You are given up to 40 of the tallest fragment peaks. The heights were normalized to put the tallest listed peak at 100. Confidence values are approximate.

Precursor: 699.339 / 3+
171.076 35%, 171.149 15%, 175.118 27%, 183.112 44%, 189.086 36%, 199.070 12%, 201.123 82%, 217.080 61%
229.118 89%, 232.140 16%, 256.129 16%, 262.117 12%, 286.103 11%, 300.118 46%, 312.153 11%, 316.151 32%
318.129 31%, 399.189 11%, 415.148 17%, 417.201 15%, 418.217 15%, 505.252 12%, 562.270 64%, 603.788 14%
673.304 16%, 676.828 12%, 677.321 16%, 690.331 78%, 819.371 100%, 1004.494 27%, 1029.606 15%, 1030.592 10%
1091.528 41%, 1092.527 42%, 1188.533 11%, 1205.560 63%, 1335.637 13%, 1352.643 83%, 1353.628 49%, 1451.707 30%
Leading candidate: LDTSEVVFNSK[Carbamidomethyl]EQGSWGR (confidence 0.90)
Modified residues: carbamidomethylation on K11; Molecular formula: C90H138N26O32; Intensity explained: 83%; Neutral mass: 2094.995 Da; Order taken from the database: L1-D2, T3-S4, E5-V6
Labelled peaks: 819.371 y7, 229.118 b2, 1352.643 y11, 201.123 a2, 690.331 y6, 562.270 y5, 1205.560 y10, 217.080 int DT, 300.118 int TSE-H2O, 1092.527 b10, 1091.528 y9, 189.086 int TS, 171.076 int TS-H2O, 316.151 int SEV, 318.129 int TSE, 1451.707 y12, 1004.494 y8, 175.118 y1, 673.304 y6-NH3, 232.140 y2, 417.201 b4, 418.217 y3, 505.252 y4, 262.117 int FN, 676.828 y11^2+, 199.070 int DT-H2O, 312.153 b3-H2O, 399.189 b4-H2O, 1188.533 y10-NH3

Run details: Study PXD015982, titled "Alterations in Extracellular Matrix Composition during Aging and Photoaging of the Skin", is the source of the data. The origin of the sample is Homo sapiens. The sample: material: skin, inner arm (sun-protected). Digested with trypsin. These spectra were measured on LTQ Orbitrap Velos.